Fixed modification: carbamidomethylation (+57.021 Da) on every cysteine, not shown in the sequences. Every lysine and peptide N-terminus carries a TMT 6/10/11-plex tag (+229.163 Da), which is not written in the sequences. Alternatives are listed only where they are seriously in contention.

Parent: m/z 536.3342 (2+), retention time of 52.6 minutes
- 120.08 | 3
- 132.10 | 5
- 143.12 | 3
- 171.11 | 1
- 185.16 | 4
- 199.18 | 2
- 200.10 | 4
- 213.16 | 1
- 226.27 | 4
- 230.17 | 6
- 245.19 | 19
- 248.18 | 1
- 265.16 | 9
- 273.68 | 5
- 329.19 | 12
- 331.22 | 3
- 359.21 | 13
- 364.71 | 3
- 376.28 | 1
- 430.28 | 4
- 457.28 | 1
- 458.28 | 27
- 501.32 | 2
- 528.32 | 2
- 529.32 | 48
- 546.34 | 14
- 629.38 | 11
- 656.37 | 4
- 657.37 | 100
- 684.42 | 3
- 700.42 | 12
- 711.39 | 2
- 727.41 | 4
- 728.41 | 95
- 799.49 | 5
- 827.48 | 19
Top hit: EVAQAVLL [99%]
Share of listed intensity explained: 84%
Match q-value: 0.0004
From protein: Serine palmitoyltransferase 1 (SPTLC1, O15269)
Protein positions: 466-473
Protein's organism: Homo sapiens
Precursor neutral mass: 1070.654 Da
Interpreted peaks:
- 120.08 | 3 ?
- 132.10 | 5 y_1
- 143.12 | 3 internal VA-CO
- 171.11 | 1 internal VA
- 185.16 | 4 internal VL-CO
- 199.18 | 2 ?
- 200.10 | 4 internal AQ
- 213.16 | 1 internal VL
- 226.27 | 4 ?
- 230.17 | 6 tag ion
- 245.19 | 19 y_2
- 248.18 | 1 ?
- 265.16 | 9 ?
- 273.68 | 5 ?
- 329.19 | 12 ?
- 331.22 | 3 a_1
- 359.21 | 13 b_1
- 364.71 | 3 ?
- 376.28 | 1 ?
- 430.28 | 4 a_2
- 457.28 | 1 ?
- 458.28 | 27 b_2
- 501.32 | 2 a_3
- 528.32 | 2 ?
- 529.32 | 48 b_3
- 546.34 | 14 ?
- 629.38 | 11 a_4
- 656.37 | 4 ?
- 657.37 | 100 b_4
- 684.42 | 3 ?
- 700.42 | 12 a_5
- 711.39 | 2 b_5-NH3
- 727.41 | 4 ?
- 728.41 | 95 b_5
- 799.49 | 5 a_6
- 827.48 | 19 b_6

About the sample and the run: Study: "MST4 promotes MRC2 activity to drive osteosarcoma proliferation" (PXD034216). The material is from Homo sapiens. Conditions of this sample: strain: SaOS-2; material: osteosarcoma cells; tmt mix: MST4 overexpression and empty vector control, three replicates each. Protein digestion was performed with trypsin. Setup: Orbitrap Fusion, HCD.